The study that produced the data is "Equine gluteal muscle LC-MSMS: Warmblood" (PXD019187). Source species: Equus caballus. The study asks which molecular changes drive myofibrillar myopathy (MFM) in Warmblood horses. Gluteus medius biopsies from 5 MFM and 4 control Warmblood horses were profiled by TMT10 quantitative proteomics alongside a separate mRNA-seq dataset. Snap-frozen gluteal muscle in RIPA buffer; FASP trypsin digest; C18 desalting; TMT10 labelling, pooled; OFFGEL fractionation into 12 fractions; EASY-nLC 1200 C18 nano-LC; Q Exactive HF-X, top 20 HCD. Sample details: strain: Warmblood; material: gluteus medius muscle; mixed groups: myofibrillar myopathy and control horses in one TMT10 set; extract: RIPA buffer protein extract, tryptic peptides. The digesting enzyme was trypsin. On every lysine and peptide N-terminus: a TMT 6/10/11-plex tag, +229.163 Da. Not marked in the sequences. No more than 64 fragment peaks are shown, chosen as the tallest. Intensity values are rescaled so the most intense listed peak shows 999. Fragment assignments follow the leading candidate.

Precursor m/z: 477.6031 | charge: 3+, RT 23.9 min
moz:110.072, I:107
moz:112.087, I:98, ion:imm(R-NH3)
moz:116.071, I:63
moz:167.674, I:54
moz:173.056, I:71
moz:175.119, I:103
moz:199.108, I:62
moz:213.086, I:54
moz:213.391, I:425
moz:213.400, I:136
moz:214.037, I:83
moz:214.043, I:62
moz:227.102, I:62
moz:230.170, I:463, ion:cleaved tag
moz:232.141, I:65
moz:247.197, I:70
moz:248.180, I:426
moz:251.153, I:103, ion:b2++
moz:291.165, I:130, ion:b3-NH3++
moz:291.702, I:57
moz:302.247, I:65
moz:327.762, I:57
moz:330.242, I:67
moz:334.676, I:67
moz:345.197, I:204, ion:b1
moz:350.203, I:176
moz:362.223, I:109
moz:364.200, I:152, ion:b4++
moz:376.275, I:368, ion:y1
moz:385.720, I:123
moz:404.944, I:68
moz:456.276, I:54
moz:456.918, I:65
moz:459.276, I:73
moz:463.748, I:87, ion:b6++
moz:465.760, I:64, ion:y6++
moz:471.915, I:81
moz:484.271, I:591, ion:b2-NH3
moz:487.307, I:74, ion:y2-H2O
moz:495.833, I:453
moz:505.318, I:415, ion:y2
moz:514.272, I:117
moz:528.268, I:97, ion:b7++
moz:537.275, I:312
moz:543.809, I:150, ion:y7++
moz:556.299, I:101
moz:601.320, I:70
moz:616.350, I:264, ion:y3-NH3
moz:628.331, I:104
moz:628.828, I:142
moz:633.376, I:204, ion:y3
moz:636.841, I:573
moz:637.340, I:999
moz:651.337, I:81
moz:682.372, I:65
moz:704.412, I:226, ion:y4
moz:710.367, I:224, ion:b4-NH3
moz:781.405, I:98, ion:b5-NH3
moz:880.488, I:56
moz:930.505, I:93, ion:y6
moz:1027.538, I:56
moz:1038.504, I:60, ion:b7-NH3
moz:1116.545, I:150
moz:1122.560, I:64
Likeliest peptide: DRPEAQEK
Chance of being right: 0.99
Calculated monoisotopic mass: 1429.7931 Da
From protein: Leiomodin-3 (LMOD3, A0A3Q2I5W3)
Protein positions: 209-216
Species: Equus caballus